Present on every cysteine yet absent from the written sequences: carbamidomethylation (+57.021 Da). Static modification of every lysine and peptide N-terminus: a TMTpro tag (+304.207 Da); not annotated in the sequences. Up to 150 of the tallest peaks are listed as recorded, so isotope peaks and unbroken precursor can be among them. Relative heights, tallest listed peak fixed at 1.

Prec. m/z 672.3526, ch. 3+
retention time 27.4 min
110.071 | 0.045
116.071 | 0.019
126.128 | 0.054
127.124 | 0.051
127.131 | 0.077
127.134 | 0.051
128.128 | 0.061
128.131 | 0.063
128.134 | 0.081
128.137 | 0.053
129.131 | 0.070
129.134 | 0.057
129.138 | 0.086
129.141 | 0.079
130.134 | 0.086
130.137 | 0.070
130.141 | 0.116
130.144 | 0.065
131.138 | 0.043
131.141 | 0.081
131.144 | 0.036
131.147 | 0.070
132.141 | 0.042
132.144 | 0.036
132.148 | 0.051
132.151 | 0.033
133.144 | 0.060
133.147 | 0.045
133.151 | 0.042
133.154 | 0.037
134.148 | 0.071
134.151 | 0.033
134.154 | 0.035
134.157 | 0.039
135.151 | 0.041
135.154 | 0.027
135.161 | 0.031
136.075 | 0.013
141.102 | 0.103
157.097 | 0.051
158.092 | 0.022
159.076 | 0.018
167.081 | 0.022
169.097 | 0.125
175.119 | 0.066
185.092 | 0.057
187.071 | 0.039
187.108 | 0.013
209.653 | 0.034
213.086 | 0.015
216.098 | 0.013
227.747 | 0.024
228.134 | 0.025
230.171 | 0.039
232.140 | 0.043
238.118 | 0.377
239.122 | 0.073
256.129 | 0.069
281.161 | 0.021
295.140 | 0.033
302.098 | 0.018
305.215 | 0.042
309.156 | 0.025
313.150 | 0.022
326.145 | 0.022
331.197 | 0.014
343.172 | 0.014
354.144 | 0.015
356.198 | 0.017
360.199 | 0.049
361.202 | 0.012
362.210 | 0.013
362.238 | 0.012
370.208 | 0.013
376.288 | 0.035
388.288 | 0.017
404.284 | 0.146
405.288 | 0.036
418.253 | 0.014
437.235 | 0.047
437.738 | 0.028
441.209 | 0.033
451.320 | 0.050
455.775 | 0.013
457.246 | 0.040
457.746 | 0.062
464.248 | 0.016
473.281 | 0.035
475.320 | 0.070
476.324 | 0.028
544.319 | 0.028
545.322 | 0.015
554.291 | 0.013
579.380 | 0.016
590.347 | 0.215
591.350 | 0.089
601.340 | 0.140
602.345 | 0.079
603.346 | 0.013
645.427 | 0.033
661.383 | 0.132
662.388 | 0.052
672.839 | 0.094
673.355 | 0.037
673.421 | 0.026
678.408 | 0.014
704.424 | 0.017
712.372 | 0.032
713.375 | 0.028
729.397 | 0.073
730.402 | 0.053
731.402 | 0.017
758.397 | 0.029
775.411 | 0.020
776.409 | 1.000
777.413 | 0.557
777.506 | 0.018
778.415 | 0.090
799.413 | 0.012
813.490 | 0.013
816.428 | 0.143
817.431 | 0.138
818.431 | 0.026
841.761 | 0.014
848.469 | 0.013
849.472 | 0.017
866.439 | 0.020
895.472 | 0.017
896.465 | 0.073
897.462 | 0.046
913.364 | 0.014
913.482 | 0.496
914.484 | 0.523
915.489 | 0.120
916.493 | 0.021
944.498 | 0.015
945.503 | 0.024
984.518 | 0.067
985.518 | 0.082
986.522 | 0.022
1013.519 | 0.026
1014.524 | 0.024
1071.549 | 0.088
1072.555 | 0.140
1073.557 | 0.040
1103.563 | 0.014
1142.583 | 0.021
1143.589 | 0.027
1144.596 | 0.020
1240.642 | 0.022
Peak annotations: 126.128: reporter ion | 127.124: reporter ion | 127.131: reporter ion | 127.134: reporter ion | 128.128: reporter ion | 128.131: reporter ion | 128.134: reporter ion | 128.137: reporter ion | 129.131: reporter ion | 129.134: reporter ion | 129.138: reporter ion | 129.141: reporter ion | 130.134: reporter ion | 130.137: reporter ion | 130.141: reporter ion | 130.144: reporter ion | 131.138: reporter ion | 131.141: reporter ion | 131.144: reporter ion | 131.147: reporter ion | 132.141: reporter ion | 132.144: reporter ion | 132.148: reporter ion | 132.151: reporter ion | 133.144: reporter ion | 133.147: reporter ion | 133.151: reporter ion | 133.154: reporter ion | 134.148: reporter ion | 134.151: reporter ion | 134.154: reporter ion | 134.157: reporter ion | 135.151: reporter ion | 135.154: reporter ion | 135.161: reporter ion | 141.102: internal PA-CO | 157.097: internal PS-CO | 158.092: y1-NH3 | 159.076: internal AS | 167.081: internal PS-H2O | 169.097: internal PA | 175.119: y1 | 185.092: internal PS | 187.071: internal AD | 213.086: internal DP | 216.098: internal SQ | 232.140: y2 | 238.118: internal PAS-H2O | 239.122: internal PAS-H2O M+1 | 256.129: internal PAS | 295.140: internal PSQ-H2O | 302.098: internal DAD | 305.215: intact tag | 313.150: internal PSQ | 343.172: y3-NH3 | 360.199: y3 | 361.202: y3 M+1 | 370.208: internal QGAL | 376.288: a1 | 404.284: b1 | 405.288: b1 M+1 | 441.209: internal PSQGA | 457.246: y9++ | 473.281: y4 | 475.320: b2 | 476.324: b2 M+1 | 544.319: y5 | 545.322: y5 M+1 | 554.291: internal PSQGAL | 590.347: b3 | 591.350: b3 M+1 | 601.340: y6 | 602.345: y6 M+1 | 603.346: y6 M+2 | 661.383: b4 | 662.388: b4 M+1 | 712.372: y7-NH3 | 713.375: y7-NH3 M+1 | 729.397: y7 | 730.402: y7 M+1 | 731.402: y7 M+2 | 758.397: b5-H2O | 776.409: b5 | 777.413: b5 M+1 | 778.415: b5 M+2 | 799.413: y8-NH3 | 816.428: y8 | 817.431: y8 M+1 | 818.431: y8 M+2 | 895.472: y9-H2O | 896.465: y9-NH3 | 897.462: y9-NH3 M+1 | 913.482: y9 | 914.484: y9 M+1 | 915.489: y9 M+2 | 916.493: y9 M+3 | 944.498: b7 | 984.518: y10 | 985.518: y10 M+1 | 986.522: y10 M+2 | 1013.519: b8-H2O | 1014.524: b8-H2O M+1 | 1071.549: y11 | 1142.583: y12 | 1143.589: y12 M+1 | 1144.596: y12 M+2
Ranking:
1. VADADPASAPSQGALQGR	0.99
PTMs: only the fixed ones
Formula: C78[13C]7H140N24[15N]2O30
Calculated monoisotopic mass: 2014.0404 Da
Mass error: -2.2 ppm
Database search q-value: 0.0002
From protein: Ras-related protein Rab-34, isoform NARR (RAB34, P0DI83)
Position in protein: 128-145
Species: Homo sapiens

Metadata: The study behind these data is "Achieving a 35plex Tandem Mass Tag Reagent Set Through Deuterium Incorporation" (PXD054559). Sample origin: Homo sapiens. Experimental condition: material: cells. Enzymatic digestion was performed using trypsin. Fragmentation = HCD.